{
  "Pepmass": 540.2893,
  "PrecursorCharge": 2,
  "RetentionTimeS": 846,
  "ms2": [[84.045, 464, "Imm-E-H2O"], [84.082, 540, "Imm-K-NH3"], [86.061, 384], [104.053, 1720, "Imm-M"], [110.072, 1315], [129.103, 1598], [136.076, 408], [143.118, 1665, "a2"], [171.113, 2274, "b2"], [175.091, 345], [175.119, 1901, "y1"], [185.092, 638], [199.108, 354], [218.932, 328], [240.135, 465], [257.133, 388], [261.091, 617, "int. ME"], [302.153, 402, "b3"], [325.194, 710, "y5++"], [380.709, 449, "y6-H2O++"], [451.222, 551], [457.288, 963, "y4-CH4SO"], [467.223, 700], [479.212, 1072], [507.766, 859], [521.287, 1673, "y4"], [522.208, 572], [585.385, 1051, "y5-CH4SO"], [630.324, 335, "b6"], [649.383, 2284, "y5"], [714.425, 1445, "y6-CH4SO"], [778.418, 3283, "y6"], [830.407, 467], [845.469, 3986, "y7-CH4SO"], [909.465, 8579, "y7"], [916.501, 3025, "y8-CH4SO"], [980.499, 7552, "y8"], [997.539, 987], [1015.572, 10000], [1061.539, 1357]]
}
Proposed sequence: VAMEKAM(+15.99)KR, 0.99
Formula: C44H82N14O13S2
Error: +1.2 ppm
Share of listed intensity explained: 66%
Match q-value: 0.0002
Organism: Homo sapiens
Observed mass: 1078.564 Da

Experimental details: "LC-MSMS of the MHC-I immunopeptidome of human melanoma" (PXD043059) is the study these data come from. Source organism: Homo sapiens. Experimental condition: extract: MHC class I immunoprecipitated peptides. Protease: none. Instrument = orbitrap.